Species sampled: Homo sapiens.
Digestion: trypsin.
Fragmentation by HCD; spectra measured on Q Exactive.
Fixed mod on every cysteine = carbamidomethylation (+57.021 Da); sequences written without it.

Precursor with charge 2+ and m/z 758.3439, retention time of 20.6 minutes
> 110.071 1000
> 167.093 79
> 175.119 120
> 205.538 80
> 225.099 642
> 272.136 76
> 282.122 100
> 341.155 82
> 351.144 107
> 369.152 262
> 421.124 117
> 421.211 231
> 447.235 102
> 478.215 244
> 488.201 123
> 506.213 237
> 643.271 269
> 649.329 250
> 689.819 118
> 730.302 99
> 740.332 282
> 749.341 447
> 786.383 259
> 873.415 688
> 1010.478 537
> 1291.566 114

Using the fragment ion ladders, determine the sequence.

Neutral mass 1514.673 Da (precursor m/z 758.3439, 2+).

The y-ion series, read from the C-terminus, with a start of 19.018 (water plus a proton):
y1 175.119: +156.101 = R
y 447.235: +272.116 = an open gap
y 649.329: +202.094 = a gap consistent with A + M, or T + T
y 786.383: +137.054 = H
y 873.415: +87.032 = S
y 1010.478: +137.063 = H
The last y ion falls 505.20 short of MH+, which corresponds to an open gap

With a proton (1.007) as the starting point, the b ladder from the N-terminus reads:
b2 225.099: +224.092 = a gap consistent with H + S
b3 282.122: +57.023 = G
b4 369.152: +87.030 = S
b5 506.213: +137.061 = H
b6 643.271: +137.058 = H
b7 730.302: +87.031 = S

The steps fix [224.092 Da]GSHHSH[202.094 Da][272.116 Da]R, where a mass stands for residues that they leave open.

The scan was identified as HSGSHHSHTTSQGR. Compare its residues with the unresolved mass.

HS accounts for the 224.092 gap (calc. 224.091).
TT accounts for the 202.094 gap (calc. 202.095).
SQG accounts for the 272.116 gap (calc. 272.112).
Whole peptide: calculated 1514.672 Da, measured 1514.673.

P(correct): 99%
Fragment assignments: 110.071 = immonium H | 873.415 = y8 | 225.099 = b2 | 1010.478 = y9 | 749.341 = parent-H2O^2+ | 643.271 = b6 | 369.152 = b4 | 786.383 = y7 | 649.329 = y6 | 478.215 = a5 | 506.213 = b5 | 488.201 = b5-H2O | 175.119 = y1 | 689.819 = y13^2+ | 351.144 = b4-H2O | 447.235 = y4 | 282.122 = b3 | 730.302 = b7 | 341.155 = a4